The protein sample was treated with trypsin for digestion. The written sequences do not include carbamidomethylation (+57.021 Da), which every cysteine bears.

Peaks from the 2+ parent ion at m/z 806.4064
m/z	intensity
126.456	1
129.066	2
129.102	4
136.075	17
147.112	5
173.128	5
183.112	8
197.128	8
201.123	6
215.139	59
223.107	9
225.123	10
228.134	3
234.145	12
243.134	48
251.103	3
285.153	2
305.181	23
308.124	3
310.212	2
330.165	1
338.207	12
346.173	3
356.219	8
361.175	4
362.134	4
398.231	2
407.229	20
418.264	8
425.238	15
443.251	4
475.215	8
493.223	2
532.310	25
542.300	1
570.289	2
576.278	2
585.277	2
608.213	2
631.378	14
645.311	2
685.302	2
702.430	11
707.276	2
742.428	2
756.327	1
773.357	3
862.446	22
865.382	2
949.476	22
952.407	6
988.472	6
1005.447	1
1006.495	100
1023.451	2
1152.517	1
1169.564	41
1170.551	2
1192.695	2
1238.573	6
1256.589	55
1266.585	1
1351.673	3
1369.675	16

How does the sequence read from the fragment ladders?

The uncharged mass of the precursor at m/z 806.4064 (2+) is 1610.798 Da.

y ions read from the C-terminal end; the starting point is water plus a proton (19.018):
y1 147.112: +128.094 = K
y2 234.145: +87.033 = S
y3 305.181: +71.036 = A
y4 418.264: +113.083 = L/I
y5 532.310: +114.046 = N
y6 631.378: +99.068 = V
y8 862.446: +231.068 = perhaps A + C(+57.02) (order unknown)
y9 949.476: +87.030 = S
y10 1006.495: +57.019 = G
y11 1169.564: +163.069 = Y
y12 1256.589: +87.025 = S
y13 1369.675: +113.086 = L/I
From the end of the y ladder to the whole peptide (MH+): 242.13 = perhaps E + L/I, or K + N (order unknown)

Series: b; read from: N-terminus; start: a proton (1.007):
b2 243.134: +242.127 = perhaps E + L/I, or K + N (order unknown)
b3 356.219: +113.085 = L/I
b4 443.251: +87.032 = S

Reading, N- to C-terminus: (242.127 Da)LSYGS(231.068 Da)VNLASK (unresolved stretches are given as masses). Mass does not tell L from I, so L stands for either.

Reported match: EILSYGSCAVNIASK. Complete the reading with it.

- EI: calculated 242.127, observed 242.127
- C[Carbamidomethyl]A: calculated 231.068, observed 231.068
Whole peptide: calculated 1610.797 Da, measured 1610.798.

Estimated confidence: 99%
Annotated peaks:
129.102 → y1-H2O+
136.075 → immonium Y
147.112 → y1+
173.128 → internal LS-CO
183.112 → internal LS-H2O
201.123 → internal LS
215.139 → a2+
223.107 → internal SY-CO
225.123 → b2-H2O+
228.134 → internal NI
234.145 → y2+
243.134 → b2+
251.103 → internal SY
285.153 → internal AVN
305.181 → y3+
308.124 → internal SYG
338.207 → b3-H2O+
356.219 → b3+
418.264 → y4+
425.238 → b4-H2O+
443.251 → b4+
532.310 → y5+
576.278 → y11-H2O++
585.277 → y11++
631.378 → y6+
862.446 → y8+
949.476 → y9+
1006.495 → y10+
1169.564 → y11+
1238.573 → y12-H2O+
1256.589 → y12+
1351.673 → y13-H2O+
1369.675 → y13+